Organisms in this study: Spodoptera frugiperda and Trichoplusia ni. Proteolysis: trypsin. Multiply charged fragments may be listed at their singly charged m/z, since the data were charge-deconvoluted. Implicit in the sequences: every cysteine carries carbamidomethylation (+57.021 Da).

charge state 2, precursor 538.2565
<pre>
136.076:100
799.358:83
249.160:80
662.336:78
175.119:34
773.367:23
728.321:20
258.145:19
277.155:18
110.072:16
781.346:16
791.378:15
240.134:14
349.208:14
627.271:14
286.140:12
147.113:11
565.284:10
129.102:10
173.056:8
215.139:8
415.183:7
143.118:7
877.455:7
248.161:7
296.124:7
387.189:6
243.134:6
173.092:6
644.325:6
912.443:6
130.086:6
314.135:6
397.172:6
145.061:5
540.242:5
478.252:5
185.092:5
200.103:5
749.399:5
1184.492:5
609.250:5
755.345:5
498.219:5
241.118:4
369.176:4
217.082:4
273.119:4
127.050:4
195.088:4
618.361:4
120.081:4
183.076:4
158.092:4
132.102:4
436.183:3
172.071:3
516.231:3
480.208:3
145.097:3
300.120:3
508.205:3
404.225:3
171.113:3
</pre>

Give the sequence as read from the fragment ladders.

With m/z 538.2565 and charge 2+, the precursor has a neutral mass of 1074.498 Da.

Take water plus a proton (19.018) as the start and read the y series from the C-terminus:
y1 175.119: +156.101 = R
y(n) 540.242: +365.123 = an unresolved gap
y(n) 627.271: +87.029 = S
y(n) 728.321: +101.050 = T
y(n) 799.358: +71.037 = A
y(n) 912.443: +113.085 = L/I
From: last y ion; to: whole peptide (MH+); difference: 163.06 = Y

Result: YLATS[365.123]R, incomplete where a mass is shown. Leu and Ile weigh the same, so both are written L.

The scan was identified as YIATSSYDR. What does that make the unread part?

- SYD: calculated 365.122, observed 365.123
Peptide mass: 1074.498 Da (calculated).

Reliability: 99%
Ions assigned: 136.076 Imm-Y; 799.358 y7; 249.160 a2; 175.119 y1; 728.321 y6; 277.155 b2; 781.346 y7-H2O; 627.271 y5; 173.092 int(AT); 912.443 y8; 540.242 y4; 273.119 y2-NH3; 158.092 y1-NH3; 436.183 y3-NH3; 145.097 int(AT-CO)